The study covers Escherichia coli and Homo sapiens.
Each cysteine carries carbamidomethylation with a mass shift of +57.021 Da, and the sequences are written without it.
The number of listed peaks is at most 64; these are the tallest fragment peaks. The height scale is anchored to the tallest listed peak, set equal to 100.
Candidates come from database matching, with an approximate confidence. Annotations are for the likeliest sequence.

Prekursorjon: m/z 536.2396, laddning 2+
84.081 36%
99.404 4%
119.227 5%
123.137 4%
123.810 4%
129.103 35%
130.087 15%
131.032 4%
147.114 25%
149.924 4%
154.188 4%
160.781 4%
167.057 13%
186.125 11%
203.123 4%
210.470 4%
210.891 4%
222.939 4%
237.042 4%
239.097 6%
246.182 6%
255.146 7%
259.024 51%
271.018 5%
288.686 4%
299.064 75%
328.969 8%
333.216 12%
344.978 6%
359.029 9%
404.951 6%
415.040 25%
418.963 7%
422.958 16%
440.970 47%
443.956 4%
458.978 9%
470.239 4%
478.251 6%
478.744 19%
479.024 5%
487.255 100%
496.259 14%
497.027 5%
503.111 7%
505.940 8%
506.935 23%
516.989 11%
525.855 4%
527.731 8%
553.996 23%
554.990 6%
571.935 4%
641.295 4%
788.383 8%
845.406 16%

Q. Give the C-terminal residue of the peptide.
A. K = lysine.

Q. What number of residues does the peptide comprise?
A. The peptide has 9 residues.

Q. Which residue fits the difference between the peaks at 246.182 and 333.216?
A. Gap 87.034: serine (S), residue mass 87.032.

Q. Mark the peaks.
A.
487.255 precursor-H3PO4++
84.081 K-NH3 immonium
129.103 y1-H2O+
147.114 y1+
845.406 y8-H3PO4+
130.087 y1-NH3+
333.216 y3+
186.125 b2+
527.731 precursor-NH3++
788.383 y7-H3PO4+
255.146 b3-H3PO4+
246.182 y2+
641.295 b6-H3PO4+

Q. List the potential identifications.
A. KGS(ph)EQESVK
Assignment confidence: 98%
Close rivals: n/a